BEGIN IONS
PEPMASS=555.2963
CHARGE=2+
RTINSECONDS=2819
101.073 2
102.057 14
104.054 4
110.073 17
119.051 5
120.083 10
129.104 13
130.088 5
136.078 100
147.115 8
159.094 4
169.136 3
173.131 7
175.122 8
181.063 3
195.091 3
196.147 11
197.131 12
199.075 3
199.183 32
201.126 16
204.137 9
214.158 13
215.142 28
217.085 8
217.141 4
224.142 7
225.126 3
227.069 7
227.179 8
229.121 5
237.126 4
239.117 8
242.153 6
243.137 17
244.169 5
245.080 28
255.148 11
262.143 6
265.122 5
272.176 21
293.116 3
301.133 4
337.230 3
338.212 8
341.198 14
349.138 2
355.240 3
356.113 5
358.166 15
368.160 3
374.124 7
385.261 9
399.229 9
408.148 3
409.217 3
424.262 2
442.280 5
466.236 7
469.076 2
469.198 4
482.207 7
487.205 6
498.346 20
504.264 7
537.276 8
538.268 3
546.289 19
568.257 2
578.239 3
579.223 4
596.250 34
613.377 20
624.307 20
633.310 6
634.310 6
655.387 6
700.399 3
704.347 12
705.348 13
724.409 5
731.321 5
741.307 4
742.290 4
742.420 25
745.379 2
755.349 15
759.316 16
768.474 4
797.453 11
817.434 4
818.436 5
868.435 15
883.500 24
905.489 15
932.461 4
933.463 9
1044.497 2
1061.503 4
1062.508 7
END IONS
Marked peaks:
- 101.073: a1
- 104.054: imm M
- 120.083: imm F
- 129.104: y1-H2O
- 130.088: y1-NH3
- 147.115: y1
- 214.158: a2
- 224.142: b2-H2O
- 225.126: b2-NH3
- 242.153: b2
- 262.143: y2
- 337.230: b3-H2O
- 338.212: b3-NH3
- 355.240: b3
- 409.217: y3
- 466.236: y4
- 537.276: y5
- 546.289: prec-H2O^2
- 624.307: y6
- 755.349: y7
- 868.435: y8
Peptide matches:
1. QLLMSAGFDK (99%)
Mods: none
Monoisotopic mass: 1108.5587 Da
Precursor error: +17.4 ppm
Bonds covered: 8 of 9
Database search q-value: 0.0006
Protein: Aspartate--tRNA ligase (aspS, A0A1D2K775)
Protein positions: 204-213
Protein's organism: Brochothrix thermosphacta
Observed mass: 1108.578 Da
Residues whose order the peaks leave open: Q1-L2
Another precursor seems to contribute: IEDELEDLAEYHGK, charge 3, m/z 554.27; its peaks: y2 204.137, b2 243.137, y3 341.198, b3 358.166, y4 504.264, y5 633.310, y6 704.347, y7 817.434, y8 932.461, y9 1061.503

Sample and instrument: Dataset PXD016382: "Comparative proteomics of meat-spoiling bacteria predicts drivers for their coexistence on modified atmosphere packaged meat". Experimental condition: material: bacterial cells; medium: meat simulation medium; time: exponential growth phase. Proteolysis was carried out with trypsin. The mass spectrometer used was Q Exactive HF-X, with HCD as the fragmentation method.